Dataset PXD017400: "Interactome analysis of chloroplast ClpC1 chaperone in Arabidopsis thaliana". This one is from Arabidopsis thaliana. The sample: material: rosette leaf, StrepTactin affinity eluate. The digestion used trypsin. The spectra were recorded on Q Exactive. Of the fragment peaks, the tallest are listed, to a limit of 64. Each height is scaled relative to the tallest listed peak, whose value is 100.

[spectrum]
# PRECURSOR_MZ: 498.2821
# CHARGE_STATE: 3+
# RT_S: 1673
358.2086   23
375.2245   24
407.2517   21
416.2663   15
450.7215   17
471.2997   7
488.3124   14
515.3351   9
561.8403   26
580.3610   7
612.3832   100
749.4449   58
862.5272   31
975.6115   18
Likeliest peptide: SGEPFIIHPVAVAR
Conf.: 99%
Not ruled out: none close
Mods: none
Chemical formula: C69H109N19O18
Precursor mass error: +3.1 ppm
Explained intensity: 88%
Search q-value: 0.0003
Residues the ladder does not order: S1-E3, A11-R14
Fragment matches:
416.2663: y4
515.3351: y5
612.3832: y6
749.4449: y7
375.2245: y7^2+
862.5272: y8
975.6115: y9
488.3124: y9^2+
561.8403: y10^2+
407.2517: y11^3+
471.2997: int PFII